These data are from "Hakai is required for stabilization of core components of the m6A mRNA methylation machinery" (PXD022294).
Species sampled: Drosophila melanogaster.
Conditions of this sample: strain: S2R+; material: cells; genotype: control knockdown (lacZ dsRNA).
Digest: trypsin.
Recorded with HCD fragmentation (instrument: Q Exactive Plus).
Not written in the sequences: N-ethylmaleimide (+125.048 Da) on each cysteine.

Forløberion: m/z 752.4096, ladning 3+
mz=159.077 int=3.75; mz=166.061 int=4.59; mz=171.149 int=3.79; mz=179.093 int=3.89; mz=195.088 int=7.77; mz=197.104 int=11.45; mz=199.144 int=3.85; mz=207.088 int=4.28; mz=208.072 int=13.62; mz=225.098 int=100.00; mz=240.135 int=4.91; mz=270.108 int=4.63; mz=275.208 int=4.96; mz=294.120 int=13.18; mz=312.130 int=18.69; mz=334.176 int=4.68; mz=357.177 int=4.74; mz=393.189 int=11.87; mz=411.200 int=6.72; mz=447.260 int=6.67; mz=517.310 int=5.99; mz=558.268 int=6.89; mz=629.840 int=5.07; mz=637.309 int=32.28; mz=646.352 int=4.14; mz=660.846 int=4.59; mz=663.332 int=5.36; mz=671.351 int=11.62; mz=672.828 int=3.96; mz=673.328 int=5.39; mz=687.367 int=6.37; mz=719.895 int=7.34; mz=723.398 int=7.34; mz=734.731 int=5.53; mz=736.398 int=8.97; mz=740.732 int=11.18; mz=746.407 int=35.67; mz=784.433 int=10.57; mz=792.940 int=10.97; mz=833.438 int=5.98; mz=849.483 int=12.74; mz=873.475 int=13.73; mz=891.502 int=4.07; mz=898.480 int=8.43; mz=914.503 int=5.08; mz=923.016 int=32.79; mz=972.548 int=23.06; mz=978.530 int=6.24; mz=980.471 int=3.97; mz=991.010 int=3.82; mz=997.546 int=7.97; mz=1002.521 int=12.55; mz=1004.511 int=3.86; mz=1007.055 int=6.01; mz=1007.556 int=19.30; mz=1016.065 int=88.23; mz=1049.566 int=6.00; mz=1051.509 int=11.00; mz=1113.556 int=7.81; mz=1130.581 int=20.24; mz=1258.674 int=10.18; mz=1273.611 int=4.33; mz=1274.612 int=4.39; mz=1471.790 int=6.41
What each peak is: a2 at 197.104 | b2-H2O at 207.088 | b2 at 225.098 | y2 at 275.208 | b3-H2O at 294.120 | b3 at 312.130 | internal SVF at 334.176 | internal ENL at 357.177 | b4-H2O at 393.189 | b4 at 411.200 | internal SVFL at 447.260 | y4 at 517.310 | b5 at 558.268 | y10++ at 629.840 | y5 at 646.352 | b6 at 671.351 | y18+++ at 723.398 | y12++ at 736.398 | precursor-H2O+++ at 746.407 | b7 at 784.433 | y13++ at 792.940 | y14++ at 849.483 | y7 at 873.475 | b8 at 898.480 | y15-NH3++ at 914.503 | y15++ at 923.016 | y16++ at 972.548 | b17++ at 991.010 | b9 at 997.546 | y8 at 1002.521 | y17-H2O++ at 1007.055 | y17-NH3++ at 1007.556 | y17++ at 1016.065 | y9-NH3 at 1113.556 | y9 at 1130.581 | y10 at 1258.674 | y12 at 1471.790
Proposed peptide: SHSVFLINVKQENLENQKK 99%
Mods: none
Mass error: -0.0 ppm
Matched intensity: 76%
Backbone bonds with an ion: 15 of 18
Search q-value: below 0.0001
Measured neutral mass: 2254.207 Da
Stretches of unproven order: N13-L14, N16-Q17